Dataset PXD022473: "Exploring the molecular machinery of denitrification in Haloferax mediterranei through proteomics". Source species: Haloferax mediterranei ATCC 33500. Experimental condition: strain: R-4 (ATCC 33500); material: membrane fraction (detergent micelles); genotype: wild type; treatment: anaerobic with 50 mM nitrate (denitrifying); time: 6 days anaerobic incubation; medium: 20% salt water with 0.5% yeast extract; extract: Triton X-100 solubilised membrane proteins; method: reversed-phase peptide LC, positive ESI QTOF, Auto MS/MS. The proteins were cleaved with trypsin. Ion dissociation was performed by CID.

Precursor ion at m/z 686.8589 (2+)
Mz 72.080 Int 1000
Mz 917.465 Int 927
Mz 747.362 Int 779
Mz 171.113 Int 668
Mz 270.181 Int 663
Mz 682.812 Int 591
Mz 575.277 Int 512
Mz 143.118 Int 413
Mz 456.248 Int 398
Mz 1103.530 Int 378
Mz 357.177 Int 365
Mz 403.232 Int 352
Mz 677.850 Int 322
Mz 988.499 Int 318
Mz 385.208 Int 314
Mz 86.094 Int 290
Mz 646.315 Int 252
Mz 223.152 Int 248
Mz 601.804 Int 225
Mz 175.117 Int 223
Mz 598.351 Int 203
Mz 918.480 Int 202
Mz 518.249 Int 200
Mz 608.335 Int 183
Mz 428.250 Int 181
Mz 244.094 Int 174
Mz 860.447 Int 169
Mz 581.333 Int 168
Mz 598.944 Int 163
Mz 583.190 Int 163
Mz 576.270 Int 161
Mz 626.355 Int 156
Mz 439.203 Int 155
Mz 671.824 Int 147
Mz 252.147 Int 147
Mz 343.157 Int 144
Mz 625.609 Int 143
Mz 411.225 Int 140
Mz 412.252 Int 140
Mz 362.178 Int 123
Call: GLVDAGLTAGDIDR
How sure: very strong, 99%
Calculated monoisotopic mass: 1371.6994 Da
Explained intensity: 77%
Bonds covered: 11 of 13
Annotated peaks: 72.080: immonium V; 86.094: immonium L/I; 143.118: a2; 171.113: b2; 175.117: y1; 244.094: DAG internal; 270.181: b3; 357.177: DAGL internal; 385.208: b4; 403.232: y3; 428.250: a5; 456.248: b5; 518.249: y4; 575.277: y5; 598.351: a7; 601.804: y12 2+; 608.335: b7-H2O; 626.355: b7; 646.315: y6; 677.850: p-H2O 2+; 747.362: y7; 860.447: y8; 917.465: y9; 988.499: y10; 1103.530: y11